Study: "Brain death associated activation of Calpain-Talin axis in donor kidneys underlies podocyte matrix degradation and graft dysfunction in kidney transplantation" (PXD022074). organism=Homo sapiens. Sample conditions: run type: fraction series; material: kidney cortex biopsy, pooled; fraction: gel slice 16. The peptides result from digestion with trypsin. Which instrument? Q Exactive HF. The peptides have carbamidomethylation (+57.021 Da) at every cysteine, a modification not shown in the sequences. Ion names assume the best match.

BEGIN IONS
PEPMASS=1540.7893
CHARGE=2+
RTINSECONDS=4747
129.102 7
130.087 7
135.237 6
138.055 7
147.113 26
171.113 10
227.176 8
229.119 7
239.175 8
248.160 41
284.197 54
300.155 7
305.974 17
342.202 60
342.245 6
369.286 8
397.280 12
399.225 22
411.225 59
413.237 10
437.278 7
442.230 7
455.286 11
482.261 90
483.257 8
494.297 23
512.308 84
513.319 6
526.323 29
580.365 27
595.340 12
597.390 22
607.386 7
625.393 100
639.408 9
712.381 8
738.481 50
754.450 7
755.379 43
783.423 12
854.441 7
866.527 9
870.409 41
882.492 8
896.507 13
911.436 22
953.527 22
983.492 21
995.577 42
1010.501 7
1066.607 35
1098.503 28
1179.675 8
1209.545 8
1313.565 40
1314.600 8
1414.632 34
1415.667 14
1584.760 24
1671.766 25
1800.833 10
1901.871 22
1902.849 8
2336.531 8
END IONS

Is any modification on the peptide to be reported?
Negative.

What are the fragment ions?
m/z 129.102: y1-H2O+
m/z 130.087: y1-NH3+
m/z 147.113: y1+
m/z 171.113: b2+
m/z 227.176: internal IL
m/z 229.119: internal LD
m/z 248.160: y2+
m/z 284.197: b3+
m/z 342.202: internal ILD
m/z 369.286: a4+
m/z 397.280: b4+
m/z 411.225: y3+
m/z 442.230: internal LQEA
m/z 455.286: internal ILDL
m/z 482.261: y4+
m/z 494.297: b5-H2O+
m/z 512.308: b5+
m/z 595.340: y5+
m/z 607.386: b6-H2O+
m/z 625.393: b6+
m/z 738.481: b7+
m/z 755.379: y6+
m/z 866.527: b8+
m/z 870.409: y7+
m/z 983.492: y8+
m/z 995.577: b9+
m/z 1066.607: b10+
m/z 1098.503: y9+
m/z 1179.675: b11+
m/z 1209.545: y10-NH3+
m/z 1414.632: y12+
m/z 1584.760: y14+
m/z 1671.766: y15+
m/z 1800.833: y16+
m/z 1901.871: y17+

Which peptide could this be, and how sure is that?
AVILDLLQEALTESGLTSQDIDCIAYTK
Match confidence: 99%
Alternative assignments: none found